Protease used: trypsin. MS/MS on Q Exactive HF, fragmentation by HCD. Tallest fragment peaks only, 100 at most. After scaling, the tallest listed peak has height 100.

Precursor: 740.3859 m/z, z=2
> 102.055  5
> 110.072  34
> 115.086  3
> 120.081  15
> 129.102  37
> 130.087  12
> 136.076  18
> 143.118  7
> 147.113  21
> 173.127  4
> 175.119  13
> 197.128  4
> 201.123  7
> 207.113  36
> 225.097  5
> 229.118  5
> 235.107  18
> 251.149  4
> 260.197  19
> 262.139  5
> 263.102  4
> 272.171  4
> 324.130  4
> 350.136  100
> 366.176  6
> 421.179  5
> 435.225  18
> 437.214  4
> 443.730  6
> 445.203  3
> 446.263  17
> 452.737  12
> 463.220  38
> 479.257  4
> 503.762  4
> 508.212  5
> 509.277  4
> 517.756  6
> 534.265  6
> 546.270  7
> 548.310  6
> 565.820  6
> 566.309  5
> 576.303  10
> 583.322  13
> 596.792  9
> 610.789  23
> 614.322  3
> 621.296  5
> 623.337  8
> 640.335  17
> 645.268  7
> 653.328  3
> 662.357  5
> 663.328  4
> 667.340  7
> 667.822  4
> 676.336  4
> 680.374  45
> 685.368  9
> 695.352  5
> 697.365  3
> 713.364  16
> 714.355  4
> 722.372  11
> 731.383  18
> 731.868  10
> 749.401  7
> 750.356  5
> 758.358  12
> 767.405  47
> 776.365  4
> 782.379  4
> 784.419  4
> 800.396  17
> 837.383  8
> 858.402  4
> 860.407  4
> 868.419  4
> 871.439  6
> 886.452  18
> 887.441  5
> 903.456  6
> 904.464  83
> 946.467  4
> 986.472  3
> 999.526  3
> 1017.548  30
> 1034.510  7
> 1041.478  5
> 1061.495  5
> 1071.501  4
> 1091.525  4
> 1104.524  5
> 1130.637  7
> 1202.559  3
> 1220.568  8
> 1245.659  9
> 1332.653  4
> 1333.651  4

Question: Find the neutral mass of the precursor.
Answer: Result 1478.757 Da; calc: (m/z − 1.00728) × 2.

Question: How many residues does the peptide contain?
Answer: Residues: 13.

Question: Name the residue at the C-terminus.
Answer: Lysine, i.e. K.

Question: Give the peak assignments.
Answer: y(1) at 147.113; y(2) at 260.197; y(4) at 446.263; y(5) at 583.322; y(6) at 680.374; y(7) at 767.405; y(8) at 904.464; y(8)(2+) at 452.737; y(9) at 1017.548; y(9)(2+) at 509.277; y(10) at 1130.637; y(10)(2+) at 565.820; y(11) at 1245.659; y(11)(2+) at 623.337; b(2) at 235.107; b(3) at 350.136; b(4) at 463.220; b(5) at 576.303; b(6) at 713.364; b(7) at 800.396; b(9) at 1034.510; b(9)(2+) at 517.756; b(10) at 1091.525; b(10)(2+) at 546.270; b(11) at 1220.568; b(11)(2+) at 610.789; b(12) at 1333.651; b(12)(2+) at 667.340; y(1)-H2O at 129.102; y(1)-NH3 at 130.087; y(6)-H2O at 662.357; y(7)-H2O at 749.401; y(8)-H2O at 886.452; y(8)-NH3 at 887.441; y(8)-H2O(2+) at 443.730; y(11)-H2O(2+) at 614.322; b(4)-H2O at 445.203; b(6)-H2O at 695.352; b(7)-H2O at 782.379; b(11)-H2O at 1202.559; a(2) at 207.113; a(4) at 435.225; a(5) at 548.310; a(6) at 685.368; parent-H2O(2+) at 731.383; parent-NH3(2+) at 731.868; int(DL-CO) at 201.123; int(HS) at 225.097; int(DL) at 229.118; int(IH) at 251.149; int(FD) at 263.102; int(HGE) at 324.130; int(HGEL) at 437.214; int(PHGEL) at 534.265; imm. E at 102.055; imm. H at 110.072; imm. F at 120.081

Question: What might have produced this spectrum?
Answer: SFDLIHSPHGELK (0.99)

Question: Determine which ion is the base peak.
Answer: mz=350.136; ion=b(3); description=the first 3 residues (SFD), charge 1+